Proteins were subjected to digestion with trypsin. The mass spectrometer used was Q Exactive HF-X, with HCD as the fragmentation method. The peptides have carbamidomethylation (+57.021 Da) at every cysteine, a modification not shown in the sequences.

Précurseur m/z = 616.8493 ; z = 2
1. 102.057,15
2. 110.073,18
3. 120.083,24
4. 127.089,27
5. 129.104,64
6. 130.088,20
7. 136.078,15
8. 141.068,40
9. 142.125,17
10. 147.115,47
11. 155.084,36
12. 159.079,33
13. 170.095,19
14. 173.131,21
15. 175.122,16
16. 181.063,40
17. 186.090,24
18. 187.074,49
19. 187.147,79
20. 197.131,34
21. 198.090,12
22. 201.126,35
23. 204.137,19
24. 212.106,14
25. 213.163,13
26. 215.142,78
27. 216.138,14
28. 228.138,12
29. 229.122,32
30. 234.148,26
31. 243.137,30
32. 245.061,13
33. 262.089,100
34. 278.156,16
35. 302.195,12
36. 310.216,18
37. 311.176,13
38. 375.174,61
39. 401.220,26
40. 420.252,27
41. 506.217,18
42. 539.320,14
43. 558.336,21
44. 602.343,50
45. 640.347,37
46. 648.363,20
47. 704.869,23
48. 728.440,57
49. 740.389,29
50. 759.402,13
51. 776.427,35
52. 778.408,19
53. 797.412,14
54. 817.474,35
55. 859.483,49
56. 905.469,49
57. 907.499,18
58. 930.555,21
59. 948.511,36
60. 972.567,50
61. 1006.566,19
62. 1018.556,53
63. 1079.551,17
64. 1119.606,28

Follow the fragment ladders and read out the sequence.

For the precursor at m/z 616.8493 in charge state 2+, the neutral mass is 1231.684 Da.

Reading from the C-terminal end, the y series starts at water plus a proton (19.018):
y1 147.115: +128.097 = K
y2 234.148: +87.033 = S
y4 420.252: +186.104 = possibly S + V
y6 648.363: +228.111 = possibly D + L/I, or E + V, or M + P
y7 776.427: +128.064 = Q
y8 905.469: +129.042 = E
y9 1018.556: +113.087 = L/I
y10 1119.606: +101.050 = T
Last y ion to whole peptide (MH+): 113.09 = L/I

Partial sequence: LTLEQ<228.111><186.104>SK. L stands for leucine or isoleucine, which have the same mass.

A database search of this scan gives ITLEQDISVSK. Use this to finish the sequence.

228.111: DI, 228.111 by calculation
186.104: SV, 186.100 by calculation
The whole peptide comes to 1231.666 Da, against 1231.684 measured.

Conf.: confident
Matched peaks:
mz,ion
102.057,imm(E)
129.104,y1-H2O
130.088,y1-NH3
147.115,y1
187.147,a2
197.131,b2-H2O
215.142,b2
216.138,y2-H2O
234.148,y2
310.216,b3-H2O
420.252,y4
648.363,y6
759.402,y7-NH3
776.427,y7
905.469,y8
1018.556,y9
1119.606,y10